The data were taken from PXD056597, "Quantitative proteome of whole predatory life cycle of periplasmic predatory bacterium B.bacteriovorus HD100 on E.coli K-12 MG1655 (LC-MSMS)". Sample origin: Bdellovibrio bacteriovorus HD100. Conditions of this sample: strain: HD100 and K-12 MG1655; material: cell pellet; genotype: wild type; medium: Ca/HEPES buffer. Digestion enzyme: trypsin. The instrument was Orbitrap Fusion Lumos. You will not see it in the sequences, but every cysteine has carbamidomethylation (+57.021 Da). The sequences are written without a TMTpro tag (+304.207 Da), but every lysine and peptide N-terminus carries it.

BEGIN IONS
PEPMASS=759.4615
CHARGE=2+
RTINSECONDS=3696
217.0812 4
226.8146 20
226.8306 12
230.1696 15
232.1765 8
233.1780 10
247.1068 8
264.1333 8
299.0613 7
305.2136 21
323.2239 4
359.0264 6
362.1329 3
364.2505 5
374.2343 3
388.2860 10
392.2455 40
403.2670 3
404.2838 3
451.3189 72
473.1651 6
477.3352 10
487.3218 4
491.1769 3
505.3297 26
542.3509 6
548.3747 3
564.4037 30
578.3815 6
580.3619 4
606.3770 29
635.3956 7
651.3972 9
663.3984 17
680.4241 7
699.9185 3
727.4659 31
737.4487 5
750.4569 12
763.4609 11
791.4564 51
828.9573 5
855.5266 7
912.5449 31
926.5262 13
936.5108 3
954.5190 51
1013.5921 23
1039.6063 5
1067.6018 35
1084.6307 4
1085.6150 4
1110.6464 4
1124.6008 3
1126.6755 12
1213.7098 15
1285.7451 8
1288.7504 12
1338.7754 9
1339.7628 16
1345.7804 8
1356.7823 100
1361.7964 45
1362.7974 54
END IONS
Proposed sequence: SLTGQYLK 99%
Mods: only the fixed ones | Elemental formula: C57[13C]14H118N12[15N]4O19 | Intensity explained: 54% | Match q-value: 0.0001 | Precursor neutral mass: 1516.908 Da | Order not fixed by the main ion series: none
Matched peaks:
- 451.3189: y1
- 954.5190: b6
- 791.4564: b5
- 392.2455: b1
- 1067.6018: b7
- 912.5449: y5
- 727.4659: y3
- 564.4037: y2
- 606.3770: b3
- 505.3297: b2
- 1013.5921: y6
- 305.2136: tag ion
- 663.3984: b4
- 926.5262: a6
- 1126.6755: y7
- 750.4569: prec-H2O 2+
- 763.4609: a5
- 477.3352: a2
- 855.5266: y4
- 578.3815: a3
- 1039.6063: a7
- 364.2505: a1
- 487.3218: b2-H2O
- 936.5108: b6-H2O